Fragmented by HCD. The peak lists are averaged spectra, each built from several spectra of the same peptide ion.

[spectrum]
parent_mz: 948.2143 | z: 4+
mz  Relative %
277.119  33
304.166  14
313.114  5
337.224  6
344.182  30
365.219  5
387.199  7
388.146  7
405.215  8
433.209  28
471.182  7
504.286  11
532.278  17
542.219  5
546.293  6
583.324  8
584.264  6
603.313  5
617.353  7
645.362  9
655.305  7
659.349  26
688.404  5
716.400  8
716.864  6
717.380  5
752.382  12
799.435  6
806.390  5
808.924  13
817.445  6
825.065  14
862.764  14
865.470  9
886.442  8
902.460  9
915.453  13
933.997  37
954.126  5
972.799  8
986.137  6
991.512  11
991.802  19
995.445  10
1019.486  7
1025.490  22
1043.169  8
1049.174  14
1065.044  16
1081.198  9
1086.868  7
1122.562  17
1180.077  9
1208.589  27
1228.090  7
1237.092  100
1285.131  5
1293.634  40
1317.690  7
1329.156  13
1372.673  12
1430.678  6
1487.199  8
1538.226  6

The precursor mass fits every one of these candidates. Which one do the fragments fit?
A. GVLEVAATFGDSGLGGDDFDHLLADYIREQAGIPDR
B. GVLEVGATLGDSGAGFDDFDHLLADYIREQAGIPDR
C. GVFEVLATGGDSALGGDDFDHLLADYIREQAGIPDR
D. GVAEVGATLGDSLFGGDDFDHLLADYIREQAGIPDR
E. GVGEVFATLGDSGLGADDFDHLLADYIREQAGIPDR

Best fit: C
Matches (b and y ions) = 17 for A, 13 for B, 32 for C, 15 for D and 18 for E.

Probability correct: 99%
Marked peaks:
1237.09 b25 2+
1293.63 y23 2+
934.00 y16 2+
277.12 internal-FE
433.21 b4
1208.59 y21 2+
659.35 y11 2+
1025.49 y29 3+
991.80 y28 3+
532.28 b5
1122.56 y19 2+
1065.04 y18 2+
1049.17 y30 3+
304.17 b3
825.07 y22 3+
862.76 y23 3+
808.92 y14 2+
915.45 y25 3+
1329.16 y24 2+
752.38 y13 2+
1372.67 y25 2+
504.29 a5
991.51 y17 2+
1180.08 y20 2+
645.36 b6
865.47 y15 2+
972.80 y27 3+
405.22 a4
886.44 y24 3+
1487.20 y28 2+
716.40 b7
1228.09 b25-H2O 2+
387.20 y3
1086.87 y31 3+
716.86 y12 2+
817.45 b8
799.44 b8-H2O
1285.13 y23-NH3 2+
688.40 a7